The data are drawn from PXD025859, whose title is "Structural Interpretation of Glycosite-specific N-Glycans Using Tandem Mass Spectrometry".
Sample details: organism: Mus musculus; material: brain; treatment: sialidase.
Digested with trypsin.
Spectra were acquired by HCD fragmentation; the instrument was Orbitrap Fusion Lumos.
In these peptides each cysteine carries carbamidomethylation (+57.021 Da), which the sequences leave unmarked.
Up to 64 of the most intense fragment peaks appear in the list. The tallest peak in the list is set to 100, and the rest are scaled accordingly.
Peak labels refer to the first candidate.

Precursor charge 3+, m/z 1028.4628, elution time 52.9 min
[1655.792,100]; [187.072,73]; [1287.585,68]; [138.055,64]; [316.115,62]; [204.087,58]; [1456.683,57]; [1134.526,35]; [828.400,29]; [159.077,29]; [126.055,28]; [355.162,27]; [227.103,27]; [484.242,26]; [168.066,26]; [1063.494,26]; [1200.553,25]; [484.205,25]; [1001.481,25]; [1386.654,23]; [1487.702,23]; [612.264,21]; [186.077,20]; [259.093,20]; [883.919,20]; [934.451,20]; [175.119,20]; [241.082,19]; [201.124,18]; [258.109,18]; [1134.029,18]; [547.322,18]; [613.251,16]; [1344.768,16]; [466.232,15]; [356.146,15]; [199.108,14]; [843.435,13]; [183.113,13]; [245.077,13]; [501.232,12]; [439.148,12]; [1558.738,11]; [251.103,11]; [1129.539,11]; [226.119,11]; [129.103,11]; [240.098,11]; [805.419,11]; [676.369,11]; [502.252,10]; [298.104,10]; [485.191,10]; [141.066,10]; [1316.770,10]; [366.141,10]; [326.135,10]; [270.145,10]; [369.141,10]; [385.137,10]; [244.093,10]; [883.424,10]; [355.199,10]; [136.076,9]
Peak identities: 175.12 (y1 +R), 547.32 (y5), 676.37 (y6 +Q[Deamidated]), 934.45 (y8 +EE), 1063.49 (y9 +E), 1200.55 (y10 +H), 1287.59 (y11 +S), 1386.65 (y12 +V), 1487.70 (y13 +T), 1558.74 (y14 +A), 1655.79 (y15 +P), 828.40 (y15^2), 1134.03 (y20^2), 187.07 (b2 +GE), 316.12 (b3 +E), 883.42 (y16-18^2), 883.92 (y16-17^2), 298.10 (b3-18), 159.08 (a2), 183.11 (internal TV-18), 199.11 (internal PE-28), 201.12 (internal TV), 226.12 (internal QP), 227.10 (internal PE), 240.10 (internal EQ-18), 241.08 (internal EE-18), 245.08 (internal DQ[Deamidated]), 258.11 (internal EQ), 259.09 (internal EE), 270.15 (internal PAT), 355.16 (internal PEQ), 484.21 (internal PEQE), 612.26 (internal PEQEQ), 1134.53 (y20^2 isotope)
Likeliest peptide: GEEVDQ[Deamidated]SAPEQEQPATVSHEEEQ[Deamidated]ASTIR - weak, 45% or GEEVDQSAPEQEQPATVSHEEEQ[Deamidated]ASTIR isolated at M+1 - very weak, 20% or GEEVDQSAPEQ[Deamidated]EQPATVSHEEEQ[Deamidated]ASTIR - very weak, 15% or GEEVDQSAPEQEQ[Deamidated]PATVSHEEEQ[Deamidated]ASTIR - very weak, 15%
Source protein: Band 4.1-like protein 3 (Epb41l3, Q9WV92)
Position in protein: 750-777
Measured neutral mass: 3082.367 Da